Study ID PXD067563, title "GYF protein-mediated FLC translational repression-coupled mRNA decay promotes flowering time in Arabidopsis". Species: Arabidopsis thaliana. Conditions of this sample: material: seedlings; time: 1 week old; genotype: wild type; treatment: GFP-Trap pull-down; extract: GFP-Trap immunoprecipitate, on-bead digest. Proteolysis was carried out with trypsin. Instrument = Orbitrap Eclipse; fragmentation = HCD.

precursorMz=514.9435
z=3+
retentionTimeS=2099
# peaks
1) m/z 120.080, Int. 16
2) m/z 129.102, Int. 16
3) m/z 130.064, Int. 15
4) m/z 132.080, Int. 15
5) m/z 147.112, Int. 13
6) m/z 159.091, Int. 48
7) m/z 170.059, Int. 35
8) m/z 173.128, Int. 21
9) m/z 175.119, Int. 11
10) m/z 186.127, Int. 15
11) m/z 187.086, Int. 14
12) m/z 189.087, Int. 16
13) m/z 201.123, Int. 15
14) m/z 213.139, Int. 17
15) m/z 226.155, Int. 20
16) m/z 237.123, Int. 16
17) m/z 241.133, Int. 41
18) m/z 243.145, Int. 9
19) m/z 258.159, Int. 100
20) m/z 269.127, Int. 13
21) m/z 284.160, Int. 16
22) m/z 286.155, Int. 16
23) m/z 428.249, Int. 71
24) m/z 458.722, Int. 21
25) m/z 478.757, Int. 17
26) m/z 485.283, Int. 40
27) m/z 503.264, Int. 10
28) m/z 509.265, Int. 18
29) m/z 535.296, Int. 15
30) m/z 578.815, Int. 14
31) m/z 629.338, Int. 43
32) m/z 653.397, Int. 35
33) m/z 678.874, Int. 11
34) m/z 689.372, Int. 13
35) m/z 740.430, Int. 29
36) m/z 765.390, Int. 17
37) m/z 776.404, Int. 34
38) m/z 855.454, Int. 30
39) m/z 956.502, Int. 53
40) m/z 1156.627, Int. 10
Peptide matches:
* WVTSITDSPKPPSK 0.99
Mods: none
Error: -0.2 ppm
Share of listed intensity explained: 63%
Bond coverage: 10 of 13
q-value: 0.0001
Neutral mass: 1541.809 Da
Explained peaks: 147.112 = y1; 428.249 = y4; 653.397 = y6; 740.430 = y7; 855.454 = y8; 956.502 = y9; 478.757 = y9^2+; 535.296 = y10^2+; 1156.627 = y11; 578.815 = y11^2+; 629.338 = y12^2+; 678.874 = y13^2+; 286.155 = b2; 129.102 = y1-18; 258.159 = a2; 509.265 = precursor-17^3+; 173.128 = int(VT-28); 189.087 = int(TS); 201.123 = int(VT); 226.155 = int(PK); 159.091 = imm W